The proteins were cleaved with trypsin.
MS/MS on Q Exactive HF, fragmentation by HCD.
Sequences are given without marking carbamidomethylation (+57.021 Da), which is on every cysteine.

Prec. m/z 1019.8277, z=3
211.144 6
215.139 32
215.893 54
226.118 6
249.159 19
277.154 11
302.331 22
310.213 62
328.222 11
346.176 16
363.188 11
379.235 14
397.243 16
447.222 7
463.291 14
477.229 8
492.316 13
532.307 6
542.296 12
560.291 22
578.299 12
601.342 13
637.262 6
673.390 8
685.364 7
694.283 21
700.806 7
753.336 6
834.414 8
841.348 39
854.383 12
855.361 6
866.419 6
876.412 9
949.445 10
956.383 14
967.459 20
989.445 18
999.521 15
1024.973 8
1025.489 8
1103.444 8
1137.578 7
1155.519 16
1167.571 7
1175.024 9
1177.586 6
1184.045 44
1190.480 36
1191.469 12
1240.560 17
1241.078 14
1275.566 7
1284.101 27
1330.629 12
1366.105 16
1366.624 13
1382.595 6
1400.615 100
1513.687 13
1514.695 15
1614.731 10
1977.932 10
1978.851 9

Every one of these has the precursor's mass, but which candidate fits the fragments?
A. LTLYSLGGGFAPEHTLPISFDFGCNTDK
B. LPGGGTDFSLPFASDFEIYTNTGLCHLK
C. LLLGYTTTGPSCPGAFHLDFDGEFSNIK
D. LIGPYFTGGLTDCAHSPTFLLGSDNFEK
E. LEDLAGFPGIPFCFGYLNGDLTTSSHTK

LTLYSLGGGFAPEHTLPISFDFGCNTDK, option A. Matched b and y ions per candidate: 22 for A, 1 for B, 0 for C, 1 for D and 0 for E.

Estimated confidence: secure
Peak labels: 363.188 y3, 477.229 y4, 637.262 y5, 694.283 y6, 841.348 y7, 956.383 y8, 1103.444 y9, 1190.480 y10, 1400.615 y12, 700.806 y12^2, 1513.687 y13, 1614.731 y14, 876.412 y15^2, 1977.932 y17, 989.445 y17^2, 1024.973 y18^2, 1155.519 y21^2, 1184.045 y22^2, 1240.560 y23^2, 1284.101 y24^2, 215.139 b2, 328.222 b3, 1382.595 y12-18, 1175.024 y22-18^2, 1275.566 y24-17^2, 310.213 b3-18, 673.390 b6-18, 211.144 internal LP, 249.159 internal LY-28, 277.154 internal LY, 1514.695 y13 M+1